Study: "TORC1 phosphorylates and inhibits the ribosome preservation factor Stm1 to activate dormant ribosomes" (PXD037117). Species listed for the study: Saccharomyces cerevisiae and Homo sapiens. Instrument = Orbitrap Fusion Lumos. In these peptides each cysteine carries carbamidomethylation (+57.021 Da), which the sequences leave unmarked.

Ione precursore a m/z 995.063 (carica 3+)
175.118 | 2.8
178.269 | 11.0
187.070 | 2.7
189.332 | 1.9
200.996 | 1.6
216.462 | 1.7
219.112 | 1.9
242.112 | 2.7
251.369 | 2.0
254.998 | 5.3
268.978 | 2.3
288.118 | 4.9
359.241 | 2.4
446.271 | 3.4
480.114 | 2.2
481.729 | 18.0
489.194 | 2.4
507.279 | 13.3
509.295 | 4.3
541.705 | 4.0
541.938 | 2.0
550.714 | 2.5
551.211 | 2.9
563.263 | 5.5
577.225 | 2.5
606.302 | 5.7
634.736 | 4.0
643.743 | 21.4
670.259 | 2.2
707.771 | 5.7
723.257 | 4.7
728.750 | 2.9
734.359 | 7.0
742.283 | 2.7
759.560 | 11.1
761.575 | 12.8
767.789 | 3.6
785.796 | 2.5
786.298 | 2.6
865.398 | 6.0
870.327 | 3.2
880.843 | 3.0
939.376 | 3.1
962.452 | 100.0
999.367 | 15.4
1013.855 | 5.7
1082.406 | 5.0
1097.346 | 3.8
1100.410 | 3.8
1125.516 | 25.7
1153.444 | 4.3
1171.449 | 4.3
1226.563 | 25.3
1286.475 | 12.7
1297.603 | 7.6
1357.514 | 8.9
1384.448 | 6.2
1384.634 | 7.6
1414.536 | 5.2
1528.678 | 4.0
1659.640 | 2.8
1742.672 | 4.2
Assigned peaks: y1 +R 175.118; y3 +AL 359.241; y4 +S 446.271; y5 +C 606.302; y6 +Q 734.359; y7 +M 865.398; y8 +P 962.452; y8²⁺ 481.729; y9 +Y 1125.516; y9²⁺ 563.263; y10 +T 1226.563; y11 +A 1297.603; y12 +S 1384.634; y14 +GS 1528.678; b8 1097.346; b11 +TAD 1384.448; b6-H3PO4 723.257; b7-H3PO4 870.327; b8-H3PO4 999.367; b9-H3PO4 1100.410; b9-H3PO4²⁺ 550.714; b10-H3PO4 1171.449; b11-H3PO4 1286.475; b11-H3PO4²⁺ 643.743; b12-H3PO4 1357.514; b13-H3PO4 1414.536; b13-H3PO4²⁺ 707.771; b16-H3PO4 1659.640; b17-H3PO4²⁺ 880.843; int. AD 187.070; int. TAD 288.118; b9-H3PO4²⁺ iso1 551.211
Peptide call: [Acetyl]-S[Phospho]DEEHTFETADAGSSATYPMQCSALR - fair; else [Acetyl]-SDEEHT[Phospho]FETADAGSSATYPMQCSALR - speculative
The fragments leave the site open.
Precursor neutral mass: 2982.167 Da